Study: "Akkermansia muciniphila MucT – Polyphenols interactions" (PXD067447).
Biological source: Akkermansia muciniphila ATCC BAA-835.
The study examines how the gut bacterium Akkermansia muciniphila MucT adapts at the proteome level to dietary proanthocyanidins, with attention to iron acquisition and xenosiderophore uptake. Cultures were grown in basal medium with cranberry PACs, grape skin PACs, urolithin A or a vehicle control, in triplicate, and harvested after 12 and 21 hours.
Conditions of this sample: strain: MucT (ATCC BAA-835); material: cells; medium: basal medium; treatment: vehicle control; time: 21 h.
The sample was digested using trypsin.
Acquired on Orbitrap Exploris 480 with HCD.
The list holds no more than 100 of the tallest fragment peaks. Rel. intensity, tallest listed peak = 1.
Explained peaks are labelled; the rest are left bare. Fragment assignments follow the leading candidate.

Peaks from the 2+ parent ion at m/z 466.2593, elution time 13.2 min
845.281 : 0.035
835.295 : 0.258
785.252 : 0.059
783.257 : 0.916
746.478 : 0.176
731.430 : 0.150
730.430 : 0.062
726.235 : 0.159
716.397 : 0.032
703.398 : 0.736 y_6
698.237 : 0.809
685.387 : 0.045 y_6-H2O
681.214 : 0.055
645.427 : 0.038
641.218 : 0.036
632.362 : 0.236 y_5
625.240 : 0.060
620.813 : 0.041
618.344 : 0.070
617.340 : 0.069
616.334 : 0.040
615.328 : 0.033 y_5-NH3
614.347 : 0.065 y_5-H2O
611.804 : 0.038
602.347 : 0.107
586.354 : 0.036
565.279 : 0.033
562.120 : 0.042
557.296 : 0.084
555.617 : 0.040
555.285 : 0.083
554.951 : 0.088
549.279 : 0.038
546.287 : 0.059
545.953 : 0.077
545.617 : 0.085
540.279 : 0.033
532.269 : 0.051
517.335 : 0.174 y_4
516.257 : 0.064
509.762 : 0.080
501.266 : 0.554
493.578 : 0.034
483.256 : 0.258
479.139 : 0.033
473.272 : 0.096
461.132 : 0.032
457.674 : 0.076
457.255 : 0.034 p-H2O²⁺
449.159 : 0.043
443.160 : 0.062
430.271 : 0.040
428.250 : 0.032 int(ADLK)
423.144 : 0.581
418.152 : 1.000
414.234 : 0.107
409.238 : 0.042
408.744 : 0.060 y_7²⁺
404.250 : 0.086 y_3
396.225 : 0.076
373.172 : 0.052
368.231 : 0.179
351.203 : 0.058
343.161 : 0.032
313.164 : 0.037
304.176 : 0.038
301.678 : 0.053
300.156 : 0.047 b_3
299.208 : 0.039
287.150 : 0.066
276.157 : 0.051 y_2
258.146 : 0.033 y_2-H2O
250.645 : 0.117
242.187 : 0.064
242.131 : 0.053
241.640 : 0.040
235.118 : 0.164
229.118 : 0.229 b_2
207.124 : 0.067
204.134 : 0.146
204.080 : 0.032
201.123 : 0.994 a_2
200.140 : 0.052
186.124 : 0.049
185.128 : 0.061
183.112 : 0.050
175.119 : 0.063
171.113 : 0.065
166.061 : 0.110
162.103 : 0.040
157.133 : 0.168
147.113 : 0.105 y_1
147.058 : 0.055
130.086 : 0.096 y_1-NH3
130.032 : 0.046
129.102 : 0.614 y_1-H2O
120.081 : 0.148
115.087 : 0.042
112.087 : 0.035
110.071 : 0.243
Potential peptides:
#1 DLADLKEK [99%]
Modifications: none; Formula: C40H70N10O15; Monoisotopic mass: 930.5022 Da; Mass error: +2.0 ppm; Share of listed intensity explained: 28%; Backbone bonds with an ion: 7 of 7; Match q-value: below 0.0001; Protein: Chaperone protein ClpB (clpB, B2UQD4); Location: 446-453; Protein's organism: Akkermansia muciniphila